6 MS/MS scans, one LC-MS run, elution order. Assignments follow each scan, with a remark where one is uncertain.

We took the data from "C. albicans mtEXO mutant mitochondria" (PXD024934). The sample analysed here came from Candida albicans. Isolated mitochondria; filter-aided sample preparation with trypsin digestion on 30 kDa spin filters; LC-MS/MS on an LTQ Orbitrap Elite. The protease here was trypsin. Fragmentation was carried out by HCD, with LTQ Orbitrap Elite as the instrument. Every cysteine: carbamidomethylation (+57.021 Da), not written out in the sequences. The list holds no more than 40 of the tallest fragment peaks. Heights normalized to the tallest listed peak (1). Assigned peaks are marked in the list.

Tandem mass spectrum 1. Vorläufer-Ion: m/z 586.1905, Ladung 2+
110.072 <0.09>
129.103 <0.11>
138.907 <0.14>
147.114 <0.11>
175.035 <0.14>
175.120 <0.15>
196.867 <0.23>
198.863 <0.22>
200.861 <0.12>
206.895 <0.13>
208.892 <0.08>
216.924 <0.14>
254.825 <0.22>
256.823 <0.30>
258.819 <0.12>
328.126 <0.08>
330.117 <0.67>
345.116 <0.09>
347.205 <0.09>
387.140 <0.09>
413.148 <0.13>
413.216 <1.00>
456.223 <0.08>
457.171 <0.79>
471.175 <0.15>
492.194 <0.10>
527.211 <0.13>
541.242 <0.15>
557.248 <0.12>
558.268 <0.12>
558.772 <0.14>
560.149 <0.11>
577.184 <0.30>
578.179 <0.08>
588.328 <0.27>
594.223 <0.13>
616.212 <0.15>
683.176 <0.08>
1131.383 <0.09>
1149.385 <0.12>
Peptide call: not identified

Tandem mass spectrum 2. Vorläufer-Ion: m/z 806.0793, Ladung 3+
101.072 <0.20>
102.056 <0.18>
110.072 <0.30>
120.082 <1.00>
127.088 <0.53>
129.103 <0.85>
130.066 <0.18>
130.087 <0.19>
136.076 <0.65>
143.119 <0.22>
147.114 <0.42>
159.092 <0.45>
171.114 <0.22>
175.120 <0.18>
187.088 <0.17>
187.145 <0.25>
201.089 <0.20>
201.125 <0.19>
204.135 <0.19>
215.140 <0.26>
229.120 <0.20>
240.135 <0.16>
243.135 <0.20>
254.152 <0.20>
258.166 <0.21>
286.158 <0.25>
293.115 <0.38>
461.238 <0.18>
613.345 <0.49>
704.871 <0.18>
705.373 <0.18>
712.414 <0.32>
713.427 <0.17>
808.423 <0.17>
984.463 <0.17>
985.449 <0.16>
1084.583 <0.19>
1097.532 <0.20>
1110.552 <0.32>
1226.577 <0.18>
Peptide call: no peptide assigned

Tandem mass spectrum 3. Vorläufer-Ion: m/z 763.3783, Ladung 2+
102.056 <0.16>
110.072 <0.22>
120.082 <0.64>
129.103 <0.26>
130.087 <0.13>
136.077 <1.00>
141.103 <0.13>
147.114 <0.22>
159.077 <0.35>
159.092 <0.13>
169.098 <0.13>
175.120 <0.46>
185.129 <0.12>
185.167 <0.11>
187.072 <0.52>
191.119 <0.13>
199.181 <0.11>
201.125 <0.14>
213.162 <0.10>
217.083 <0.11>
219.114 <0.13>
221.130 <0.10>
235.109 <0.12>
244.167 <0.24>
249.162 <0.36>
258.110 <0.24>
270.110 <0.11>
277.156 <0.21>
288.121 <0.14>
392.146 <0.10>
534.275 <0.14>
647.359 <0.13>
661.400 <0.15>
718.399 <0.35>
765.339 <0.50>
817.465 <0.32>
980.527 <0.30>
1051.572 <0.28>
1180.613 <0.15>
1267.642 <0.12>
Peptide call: unidentified
Part of the spectrum fits: DAASEAYVAILMDR (2+, m/z 762.87): y1 175.120, b2 187.072, b3 258.110, y5 647.359, y7 817.465, y8 980.527, y11 1267.642

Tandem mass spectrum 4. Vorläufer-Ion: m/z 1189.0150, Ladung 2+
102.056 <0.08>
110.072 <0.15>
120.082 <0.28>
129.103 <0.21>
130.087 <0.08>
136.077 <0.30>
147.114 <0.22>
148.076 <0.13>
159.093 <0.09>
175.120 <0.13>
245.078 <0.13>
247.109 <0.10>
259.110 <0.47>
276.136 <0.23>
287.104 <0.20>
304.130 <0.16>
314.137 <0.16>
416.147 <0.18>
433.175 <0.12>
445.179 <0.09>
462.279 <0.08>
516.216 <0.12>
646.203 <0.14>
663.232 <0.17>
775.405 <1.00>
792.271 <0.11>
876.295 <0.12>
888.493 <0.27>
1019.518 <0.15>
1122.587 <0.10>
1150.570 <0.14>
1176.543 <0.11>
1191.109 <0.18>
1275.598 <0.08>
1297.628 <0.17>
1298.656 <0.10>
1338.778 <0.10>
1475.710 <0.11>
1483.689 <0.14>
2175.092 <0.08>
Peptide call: unknown

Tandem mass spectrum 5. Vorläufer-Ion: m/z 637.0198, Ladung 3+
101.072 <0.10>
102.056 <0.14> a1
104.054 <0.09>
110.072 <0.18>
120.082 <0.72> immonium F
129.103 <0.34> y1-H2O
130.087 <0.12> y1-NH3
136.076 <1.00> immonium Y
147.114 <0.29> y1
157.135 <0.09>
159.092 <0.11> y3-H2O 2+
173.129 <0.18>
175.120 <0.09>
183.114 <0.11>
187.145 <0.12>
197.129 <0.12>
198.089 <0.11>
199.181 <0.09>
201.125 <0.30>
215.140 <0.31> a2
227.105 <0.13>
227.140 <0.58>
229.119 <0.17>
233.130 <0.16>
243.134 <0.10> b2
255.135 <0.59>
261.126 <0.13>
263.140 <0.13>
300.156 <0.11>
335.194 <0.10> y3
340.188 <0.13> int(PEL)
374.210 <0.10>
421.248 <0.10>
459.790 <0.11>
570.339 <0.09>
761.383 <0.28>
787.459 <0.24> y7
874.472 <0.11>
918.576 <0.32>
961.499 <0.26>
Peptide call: EIITIFGANYPELLSTK (moderate)

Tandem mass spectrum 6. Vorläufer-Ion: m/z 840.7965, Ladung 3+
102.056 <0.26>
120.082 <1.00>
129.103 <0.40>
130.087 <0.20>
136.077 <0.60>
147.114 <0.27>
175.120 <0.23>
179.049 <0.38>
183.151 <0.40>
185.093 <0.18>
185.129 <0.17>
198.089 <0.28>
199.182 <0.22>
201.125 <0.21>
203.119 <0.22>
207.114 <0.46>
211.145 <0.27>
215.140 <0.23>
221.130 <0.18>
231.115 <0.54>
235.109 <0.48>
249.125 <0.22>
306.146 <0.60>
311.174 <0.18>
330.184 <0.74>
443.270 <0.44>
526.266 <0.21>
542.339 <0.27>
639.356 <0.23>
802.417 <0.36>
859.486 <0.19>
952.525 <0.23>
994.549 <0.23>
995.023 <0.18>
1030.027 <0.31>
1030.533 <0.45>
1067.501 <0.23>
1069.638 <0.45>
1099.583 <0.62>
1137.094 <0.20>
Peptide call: no reliable match